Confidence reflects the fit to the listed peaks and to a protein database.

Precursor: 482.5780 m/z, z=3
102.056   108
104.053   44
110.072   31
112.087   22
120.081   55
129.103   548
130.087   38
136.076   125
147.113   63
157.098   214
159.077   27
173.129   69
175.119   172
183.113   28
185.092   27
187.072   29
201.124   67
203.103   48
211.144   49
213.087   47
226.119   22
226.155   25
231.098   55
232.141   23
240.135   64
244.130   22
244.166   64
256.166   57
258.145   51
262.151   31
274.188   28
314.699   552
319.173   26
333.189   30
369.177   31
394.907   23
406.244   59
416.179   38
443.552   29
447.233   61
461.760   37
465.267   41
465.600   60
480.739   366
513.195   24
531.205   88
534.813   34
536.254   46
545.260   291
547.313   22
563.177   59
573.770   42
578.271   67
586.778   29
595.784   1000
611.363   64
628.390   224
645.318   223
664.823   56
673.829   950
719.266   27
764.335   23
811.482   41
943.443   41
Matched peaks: immonium E at 102.056 | immonium R-NH3 at 112.087 | a(2) at 129.103 | b(2) at 157.098 | internal-EG-CO at 159.077 | internal-VT-CO at 173.129 | y(1) at 175.119 | internal-VT-H2O at 183.113 | internal-DP-CO at 185.092 | internal-EG at 187.072 | internal-VT at 201.124 | internal-TE-CO at 203.103 | internal-DP at 213.087 | internal-TE at 231.098 | internal-GVT-H2O at 240.135 | b(3) at 256.166 | internal-GVT at 258.145 | y(2) at 274.188 | y(5)^2+ at 314.699 | y(8)^2+ at 480.739 | y(9)-H2O^2+ at 536.254 | y(9)^2+ at 545.260 | b(11)^2+ at 586.778 | y(10)^2+ at 595.784 | y(5)-NH3 at 611.363 | y(5) at 628.390 | y(11)^2+ at 645.318 | y(12)-H2O^2+ at 664.823 | y(12)^2+ at 673.829 | y(8)-NH3 at 943.443
Candidates:
1) VGVTEGC(cam)DPTRVR | almost certain, 99%
Formula: C58H100N20O21S | Calculated mass: 1444.7093 Da | Precursor error: +2.0 ppm | Backbone bonds with an ion: 8 of 12 | Protein: Filamin-C (FLNC, Q14315) | Neutral mass: 1444.712 Da | Residues the ladder does not order: G6-D8, P9-R11

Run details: Organism: Homo sapiens. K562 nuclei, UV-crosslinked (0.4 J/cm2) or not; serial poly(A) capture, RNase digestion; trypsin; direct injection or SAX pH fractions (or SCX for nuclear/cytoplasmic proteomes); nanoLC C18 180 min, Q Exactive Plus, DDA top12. Experimental condition: strain: K562; material: nuclear fraction; extract: total protein; method: nanoLC-MS/MS Q Exactive Plus, data-dependent. The protease used was trypsin. Peptides were fragmented with HCD.